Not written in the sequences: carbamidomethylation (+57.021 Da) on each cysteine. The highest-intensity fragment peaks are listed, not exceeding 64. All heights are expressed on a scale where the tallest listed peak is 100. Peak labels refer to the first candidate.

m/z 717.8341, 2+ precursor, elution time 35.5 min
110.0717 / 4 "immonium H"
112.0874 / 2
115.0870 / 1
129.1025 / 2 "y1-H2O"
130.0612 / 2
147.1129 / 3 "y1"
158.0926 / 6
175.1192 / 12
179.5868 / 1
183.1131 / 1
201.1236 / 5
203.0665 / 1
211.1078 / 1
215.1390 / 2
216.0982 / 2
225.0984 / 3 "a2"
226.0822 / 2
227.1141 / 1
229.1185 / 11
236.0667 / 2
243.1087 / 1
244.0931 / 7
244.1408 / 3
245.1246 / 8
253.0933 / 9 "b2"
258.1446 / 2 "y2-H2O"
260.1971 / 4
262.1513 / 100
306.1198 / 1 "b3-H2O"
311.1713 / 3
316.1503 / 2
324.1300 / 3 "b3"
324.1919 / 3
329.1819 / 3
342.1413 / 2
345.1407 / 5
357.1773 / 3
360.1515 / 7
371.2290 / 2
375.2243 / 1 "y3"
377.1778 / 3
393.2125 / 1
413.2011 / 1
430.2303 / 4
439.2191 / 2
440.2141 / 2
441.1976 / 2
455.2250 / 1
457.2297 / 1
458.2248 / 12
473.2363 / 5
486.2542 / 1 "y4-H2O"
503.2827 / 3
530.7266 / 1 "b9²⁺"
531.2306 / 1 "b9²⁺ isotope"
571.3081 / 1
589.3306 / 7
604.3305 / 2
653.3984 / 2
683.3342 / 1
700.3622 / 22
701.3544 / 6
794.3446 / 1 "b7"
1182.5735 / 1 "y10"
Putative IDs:
1) DHANELNHEVEK (90%)
PTMs: none; Molecular formula: C59H91N19O23; Calculated monoisotopic mass: 1433.6535 Da; Mass error: +0.1 ppm; Matched intensity: 11%; Bonds covered: 5 of 11; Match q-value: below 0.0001; Protein match: Uncharacterized protein SAV0968 (SAV0968, Q99VC2); Residues: 104-115; Observed mass: 1433.654 Da

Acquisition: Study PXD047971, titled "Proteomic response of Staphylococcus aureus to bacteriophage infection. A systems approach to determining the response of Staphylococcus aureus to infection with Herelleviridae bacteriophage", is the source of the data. The origin of the sample is Staphylococcus aureus. Sample details: strain: SA191REV (sequence type 239); material: cells; medium: LB. Peptides were produced with trypsin as the protease. The mass spectrometer was Q Exactive HF.